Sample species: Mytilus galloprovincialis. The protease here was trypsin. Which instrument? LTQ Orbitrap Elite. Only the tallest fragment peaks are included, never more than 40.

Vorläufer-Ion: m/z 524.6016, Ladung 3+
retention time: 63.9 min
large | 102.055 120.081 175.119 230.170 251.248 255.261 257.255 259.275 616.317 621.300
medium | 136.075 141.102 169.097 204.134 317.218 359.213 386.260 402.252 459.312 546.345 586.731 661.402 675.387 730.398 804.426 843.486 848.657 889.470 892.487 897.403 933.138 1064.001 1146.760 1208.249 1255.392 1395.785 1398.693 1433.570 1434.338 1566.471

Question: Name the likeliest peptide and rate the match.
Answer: TK(tmt)SEEFPAYDR
Posterior probability: 0.99

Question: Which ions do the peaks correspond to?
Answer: 175.119 (y1) | 621.300 (y5) | 897.403 (y7) | 459.312 (b2) | 546.345 (b3) | 675.387 (b4) | 804.426 (b5) | 102.055 (imm E) | 120.081 (imm F) | 136.075 (imm Y) | 230.170 (whole tag)

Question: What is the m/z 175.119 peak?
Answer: That peak, m/z 175.119, is y1: the last residue (R), charge 1+.